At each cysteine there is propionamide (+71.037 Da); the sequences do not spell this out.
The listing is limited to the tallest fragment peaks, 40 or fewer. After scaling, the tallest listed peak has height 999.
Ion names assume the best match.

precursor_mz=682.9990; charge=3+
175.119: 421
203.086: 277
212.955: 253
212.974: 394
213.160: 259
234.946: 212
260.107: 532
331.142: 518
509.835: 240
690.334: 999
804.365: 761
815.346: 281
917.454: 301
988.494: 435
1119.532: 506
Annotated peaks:
690.334  y6
804.365  y7 +N
917.454  y8 +I
988.494  y9 +A
1119.532  y10 +M
260.107  b3 +GAM
331.142  b4 +A
203.086  internal AM
213.160  internal VI
Potential peptides: {"GAMAVIDGNVMAINPSEETK": "90%"}
PTMs: none; Precursor error: -0.5 ppm; Explained intensity: 72%; Cleavages seen: 7 of 19; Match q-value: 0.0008; Protein: Clustered mitochondria protein homolog (CLUH, A0A3Q1LJJ5); Protein's organism: Bos taurus; Observed mass: 2045.975 Da; Residues whose order the peaks leave open: G1-M3, V5-V10, P15-K20

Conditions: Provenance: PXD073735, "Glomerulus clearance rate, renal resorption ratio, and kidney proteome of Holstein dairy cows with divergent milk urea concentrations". The sample was obtained from Bos taurus. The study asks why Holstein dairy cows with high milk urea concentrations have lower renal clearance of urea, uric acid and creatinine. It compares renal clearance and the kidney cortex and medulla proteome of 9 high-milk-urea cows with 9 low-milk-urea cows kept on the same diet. The sample: strain: German Holstein; material: kidney cortex and medulla; medium: total mixed ration, 15% crude protein. Digestion: trypsin. The mass spectrometer used for acquisition was Q Exactive HF.